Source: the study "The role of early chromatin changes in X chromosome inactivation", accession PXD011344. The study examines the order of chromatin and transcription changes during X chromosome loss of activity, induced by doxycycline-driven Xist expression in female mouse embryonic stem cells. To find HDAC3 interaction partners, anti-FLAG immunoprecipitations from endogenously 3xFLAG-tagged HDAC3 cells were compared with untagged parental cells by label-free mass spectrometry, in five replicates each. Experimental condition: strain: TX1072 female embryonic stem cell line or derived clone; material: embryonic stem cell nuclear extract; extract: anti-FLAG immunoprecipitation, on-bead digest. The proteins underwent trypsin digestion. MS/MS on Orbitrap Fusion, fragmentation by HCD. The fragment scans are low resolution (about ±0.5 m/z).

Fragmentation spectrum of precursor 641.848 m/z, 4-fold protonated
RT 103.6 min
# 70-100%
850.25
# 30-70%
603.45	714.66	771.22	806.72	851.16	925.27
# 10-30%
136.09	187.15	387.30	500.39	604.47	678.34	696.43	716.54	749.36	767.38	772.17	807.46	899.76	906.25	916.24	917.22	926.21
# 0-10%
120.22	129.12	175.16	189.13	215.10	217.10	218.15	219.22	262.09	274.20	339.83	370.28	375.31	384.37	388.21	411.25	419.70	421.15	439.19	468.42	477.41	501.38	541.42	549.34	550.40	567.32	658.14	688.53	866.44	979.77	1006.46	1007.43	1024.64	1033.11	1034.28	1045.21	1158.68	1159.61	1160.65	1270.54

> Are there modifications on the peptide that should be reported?
The answer is no.

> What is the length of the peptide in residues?
The peptide is 23 residues long.

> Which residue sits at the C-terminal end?
Arginine, R.

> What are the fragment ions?
175.16 (y1), 274.20 (y2), 387.30 (y3), 500.39 (y4), 603.45 (y5), 716.54 (y6), 1158.68 (y10), 658.14 (y11^2), 714.66 (y12^2), 771.22 (y13^2), 806.72 (y14^2), 850.25 (y15^2), 899.76 (y16^2), 439.19 (b4), 567.32 (b5), 696.43 (b6), 767.38 (b7), 384.37 (b7^2), 866.44 (b8), 477.41 (b9^2), 925.27 (b17^2), 1033.11 (b19^2), 370.28 (y3-NH3), 421.15 (b4-H2O), 549.34 (b5-H2O), 678.34 (b6-H2O), 749.36 (b7-H2O), 1006.46 (b10-H2O), 1007.43 (b10-NH3), 916.24 (b17-H2O^2), 411.25 (a4), 501.38 (y4 isotope), 550.40 (b5-H2O isotope), 604.47 (y5 isotope), 1159.61 (y10 isotope)

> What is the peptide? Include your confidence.
#1 EATHQEAVSALLRPCLELCLLVR - 0.99

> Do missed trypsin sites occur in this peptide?
None.

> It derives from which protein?
Protein scribble homolog (Scrib, Q80U72), residues 1054 to 1076.